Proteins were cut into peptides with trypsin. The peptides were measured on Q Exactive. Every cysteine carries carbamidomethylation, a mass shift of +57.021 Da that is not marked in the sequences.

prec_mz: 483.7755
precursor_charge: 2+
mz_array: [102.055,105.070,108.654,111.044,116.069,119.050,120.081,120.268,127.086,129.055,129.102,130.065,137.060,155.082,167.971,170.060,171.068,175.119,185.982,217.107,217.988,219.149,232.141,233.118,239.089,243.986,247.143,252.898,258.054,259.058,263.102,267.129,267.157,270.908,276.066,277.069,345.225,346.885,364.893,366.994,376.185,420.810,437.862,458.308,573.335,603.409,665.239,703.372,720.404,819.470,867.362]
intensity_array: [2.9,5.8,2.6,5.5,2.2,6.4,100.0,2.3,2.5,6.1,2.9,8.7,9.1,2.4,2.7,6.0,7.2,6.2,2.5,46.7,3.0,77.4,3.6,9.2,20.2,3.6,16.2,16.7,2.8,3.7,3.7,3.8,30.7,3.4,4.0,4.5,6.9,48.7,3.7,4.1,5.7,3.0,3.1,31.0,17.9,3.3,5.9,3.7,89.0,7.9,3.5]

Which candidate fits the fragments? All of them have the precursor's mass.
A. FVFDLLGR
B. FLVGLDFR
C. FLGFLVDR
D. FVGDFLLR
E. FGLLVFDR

Final answer: A, FVFDLLGR.

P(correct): 99%
Assignments:
| m/z | ion |
|---|---|
| 120.081 | imm F |
| 175.119 | y1 |
| 219.149 | a2 |
| 232.141 | y2 |
| 247.143 | b2 |
| 263.102 | internal-FD |
| 345.225 | y3 |
| 376.185 | internal-FDL |
| 458.308 | y4 |
| 573.335 | y5 |
| 703.372 | y6-NH3 |
| 720.404 | y6 |
| 819.470 | y7 |